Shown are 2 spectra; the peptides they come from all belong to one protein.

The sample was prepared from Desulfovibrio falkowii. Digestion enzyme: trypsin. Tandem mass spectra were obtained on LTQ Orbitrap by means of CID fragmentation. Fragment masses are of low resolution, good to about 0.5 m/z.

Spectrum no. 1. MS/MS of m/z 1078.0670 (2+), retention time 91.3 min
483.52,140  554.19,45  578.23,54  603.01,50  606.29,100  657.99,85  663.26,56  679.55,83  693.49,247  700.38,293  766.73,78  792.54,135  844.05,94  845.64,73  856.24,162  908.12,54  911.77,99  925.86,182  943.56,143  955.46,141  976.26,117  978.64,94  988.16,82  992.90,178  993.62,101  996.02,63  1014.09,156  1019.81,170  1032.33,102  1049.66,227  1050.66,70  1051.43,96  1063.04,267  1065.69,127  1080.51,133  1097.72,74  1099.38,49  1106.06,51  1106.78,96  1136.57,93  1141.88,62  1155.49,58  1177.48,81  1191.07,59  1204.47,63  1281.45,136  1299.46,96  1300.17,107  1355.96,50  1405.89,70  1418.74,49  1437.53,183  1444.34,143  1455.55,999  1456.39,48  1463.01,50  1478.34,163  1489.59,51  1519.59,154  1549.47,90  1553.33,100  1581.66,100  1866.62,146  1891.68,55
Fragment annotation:
578.23	a7
606.29	b7
693.49	b8
700.38	y7
844.05	y17++
856.24	y9
908.12	y19++
943.56	y20++
978.64	b11
992.90	y21++
1049.66	b12
1050.66	b12 13C
1106.78	y11
1136.57	b13
1177.48	y12
1299.46	b14
1405.89	y14
1455.55	b16
1456.39	b16 13C
Assignment: IGVAGAHSGDLASYGVPSLNAAK
Assignment confidence: 90%

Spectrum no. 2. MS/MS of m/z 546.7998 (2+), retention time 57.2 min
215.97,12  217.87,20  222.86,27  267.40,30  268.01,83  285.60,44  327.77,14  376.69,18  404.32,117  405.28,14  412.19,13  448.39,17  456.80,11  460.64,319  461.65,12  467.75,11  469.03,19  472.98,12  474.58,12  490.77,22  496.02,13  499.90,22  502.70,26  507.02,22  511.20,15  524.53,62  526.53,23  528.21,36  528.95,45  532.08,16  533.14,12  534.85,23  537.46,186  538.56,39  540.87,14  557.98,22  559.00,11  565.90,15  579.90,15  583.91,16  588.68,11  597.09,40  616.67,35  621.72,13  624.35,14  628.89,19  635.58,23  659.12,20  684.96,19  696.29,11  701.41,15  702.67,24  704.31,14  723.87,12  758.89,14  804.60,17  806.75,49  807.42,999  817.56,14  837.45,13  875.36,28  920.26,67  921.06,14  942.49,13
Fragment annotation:
217.87	y2
268.01	b3-H2O
404.32	y7++
460.64	y8++
537.46	prec-H2O++
597.09	y5
807.42	y7
875.36	b8
920.26	y8
Assignment: ATLPLYTDAK
Assignment confidence: 99%

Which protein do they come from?
Branched-chain amino acid ABC transporter substrate-binding protein (Defa_08580, A0ABQ0E7C3).

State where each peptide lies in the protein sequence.
IGVAGAHSGDLASYGVPSLNAAK (29-51), ATLPLYTDAK (108-117).

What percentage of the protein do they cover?
33 out of 376 residues (9%).